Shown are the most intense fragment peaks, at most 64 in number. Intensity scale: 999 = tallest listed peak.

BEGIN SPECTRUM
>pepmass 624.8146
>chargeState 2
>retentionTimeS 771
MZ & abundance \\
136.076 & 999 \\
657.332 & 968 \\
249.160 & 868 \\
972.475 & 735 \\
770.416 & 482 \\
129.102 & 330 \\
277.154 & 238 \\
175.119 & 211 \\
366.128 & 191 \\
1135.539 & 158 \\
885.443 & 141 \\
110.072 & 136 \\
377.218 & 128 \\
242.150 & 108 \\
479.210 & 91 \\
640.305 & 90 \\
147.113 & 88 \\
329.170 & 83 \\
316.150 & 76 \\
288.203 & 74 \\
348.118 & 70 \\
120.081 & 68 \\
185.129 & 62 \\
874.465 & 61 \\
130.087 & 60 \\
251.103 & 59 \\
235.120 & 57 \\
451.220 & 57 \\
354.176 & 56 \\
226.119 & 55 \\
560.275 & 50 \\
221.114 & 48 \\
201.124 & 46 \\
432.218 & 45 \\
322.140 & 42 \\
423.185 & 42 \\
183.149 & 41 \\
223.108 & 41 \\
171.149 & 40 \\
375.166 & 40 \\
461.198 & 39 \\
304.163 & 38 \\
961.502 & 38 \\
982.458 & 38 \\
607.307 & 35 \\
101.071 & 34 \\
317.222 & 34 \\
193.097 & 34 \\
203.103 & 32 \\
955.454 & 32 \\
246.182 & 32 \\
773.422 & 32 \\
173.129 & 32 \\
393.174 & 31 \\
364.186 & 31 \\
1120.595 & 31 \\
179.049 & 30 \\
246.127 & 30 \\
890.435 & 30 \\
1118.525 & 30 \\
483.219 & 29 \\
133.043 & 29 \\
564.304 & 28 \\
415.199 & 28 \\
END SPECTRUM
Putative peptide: IYSDLPQQER
Confidence: 0.99
Mods: none; Calculated monoisotopic mass: 1247.6146 Da; Precursor mass error: +0.0 ppm; Share of listed intensity explained: 74%; Backbone bonds with an ion: 9 of 9; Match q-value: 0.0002; Source protein: ATP-dependent RNA helicase eIF4A (TIF1, P10081); Organism: Saccharomyces cerevisiae; Order taken from the database: none
Peak annotations: immonium Y 136.076; y5 657.332; a2 249.160; y8 972.475; y6 770.416; b2 277.154; y1 175.119; int YSD 366.128; y9 1135.539; y7 885.443; b4 479.210; y5-17 640.305; y5(2+) 329.170; int SDL 316.150; int YSD-18 348.118; int YS 251.103; a4 451.220; int PQQ 354.176; int PQ 226.119; y4 560.275; y3 432.218; int YS-28 223.108; b4-18 461.198; y2 304.163; immonium Q 101.071; y8-17 955.454; b3 364.186; int PQQE 483.219

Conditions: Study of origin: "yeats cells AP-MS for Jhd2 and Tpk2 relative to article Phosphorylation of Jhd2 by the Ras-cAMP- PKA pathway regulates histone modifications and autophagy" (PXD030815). Source organism: Saccharomyces cerevisiae. Recorded for this sample: material: affinity-purified protein complexes from cell lysate; medium: YPD rich medium; time: grown to OD600 1.0; extract: anti-FLAG or IgG bead affinity purification, on-bead trypsin digest. Enzyme: trypsin. Precursors were fragmented using HCD; instrument: Q Exactive HF.